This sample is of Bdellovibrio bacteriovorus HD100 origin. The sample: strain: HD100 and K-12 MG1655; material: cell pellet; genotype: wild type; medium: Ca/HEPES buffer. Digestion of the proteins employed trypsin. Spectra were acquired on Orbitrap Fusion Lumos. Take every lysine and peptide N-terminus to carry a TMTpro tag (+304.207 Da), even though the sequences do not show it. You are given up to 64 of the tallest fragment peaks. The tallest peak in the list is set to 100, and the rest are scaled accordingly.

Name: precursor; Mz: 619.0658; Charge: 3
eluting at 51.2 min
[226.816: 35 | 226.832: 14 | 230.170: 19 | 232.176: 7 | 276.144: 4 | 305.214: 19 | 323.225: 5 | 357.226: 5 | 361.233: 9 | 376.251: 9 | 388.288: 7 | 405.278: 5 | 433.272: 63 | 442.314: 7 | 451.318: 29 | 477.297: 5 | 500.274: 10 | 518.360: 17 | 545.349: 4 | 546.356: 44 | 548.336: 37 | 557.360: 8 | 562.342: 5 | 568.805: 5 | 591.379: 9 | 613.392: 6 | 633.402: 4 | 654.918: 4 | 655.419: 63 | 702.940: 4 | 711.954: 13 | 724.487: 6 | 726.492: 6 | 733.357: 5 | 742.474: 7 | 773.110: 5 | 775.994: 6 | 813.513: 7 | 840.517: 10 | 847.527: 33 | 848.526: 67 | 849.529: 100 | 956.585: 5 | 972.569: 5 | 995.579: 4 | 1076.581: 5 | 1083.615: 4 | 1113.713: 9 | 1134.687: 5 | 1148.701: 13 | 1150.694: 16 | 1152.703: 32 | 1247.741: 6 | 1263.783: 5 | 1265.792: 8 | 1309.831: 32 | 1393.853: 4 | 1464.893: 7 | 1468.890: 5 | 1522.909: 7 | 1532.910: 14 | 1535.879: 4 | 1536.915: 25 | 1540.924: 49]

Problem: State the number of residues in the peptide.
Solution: 8 residues in total.

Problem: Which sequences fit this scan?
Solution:
1. QIPVTEKK (high)

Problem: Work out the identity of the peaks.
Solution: 451.318 = y(1)+ | 442.314 = y(2)++ | 1113.713 = y(4)+ | 557.360 = y(4)++ | 1309.831 = y(6)+ | 655.419 = y(6)++ | 711.954 = y(7)++ | 433.272 = b(1)+ | 546.356 = b(2)+ | 742.474 = b(4)+ | 972.569 = b(6)+ | 702.940 = b(7)++ | 405.278 = a(1)+ | 518.360 = a(2)+ | 613.392 = p-NH3+++ | 305.214 = whole tag

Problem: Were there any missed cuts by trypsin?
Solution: 1, located after K7.